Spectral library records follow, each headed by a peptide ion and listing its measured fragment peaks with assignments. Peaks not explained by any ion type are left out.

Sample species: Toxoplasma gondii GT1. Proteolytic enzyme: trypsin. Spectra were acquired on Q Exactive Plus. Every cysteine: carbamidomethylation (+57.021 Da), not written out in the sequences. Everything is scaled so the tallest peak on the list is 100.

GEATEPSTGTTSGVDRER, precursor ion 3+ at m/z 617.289
155.0814 2 int(AT-H2O)
159.0764 14 a2
173.0929 2 int(AT)
175.1186 11 y1
187.0711 26 b2
203.1044 2 int(TT)
213.0860 2 int(TE-H2O)
231.0956 2 int(TE)
258.1086 7 b3
304.1613 2 y2
314.1361 2 int(EPS)
341.1444 2 b4-H2O
359.1548 2 b4
460.2651 3 y3
470.1870 4 b5-H2O
539.2668 4 y10++
589.7887 6 y11++
672.8293 7 y13-H2O++
673.3250 12 y13-NH3++
681.8345 100 y13++
737.3496 3 y14-H2O++
746.3593 9 y14++
796.8797 17 y15++
823.3922 3 y16-H2O++
823.8939 4 y16-H2O++ M+1
832.3951 16 y16++
Assignment confidence: 0.99

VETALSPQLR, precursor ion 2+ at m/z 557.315
84.0449 19 imm E-H2O
86.0969 100 imm L/I
101.0712 8 imm Q
102.0553 10 imm E
112.0870 3 imm R-NH3
145.0965 3 int(TA-CO)
173.0917 8 int(TA)
175.1187 25 y1
185.0919 3 int(SP)
201.1228 33 a2
229.1178 30 b2
312.1550 3 b3-H2O
330.1626 3 b3
383.1931 4 b4-H2O
513.3135 20 y4
548.3050 3 precursor-H2O++
600.3474 33 y5
713.4293 26 y6
784.4688 14 y7
885.5145 31 y8
Assignment confidence: 0.99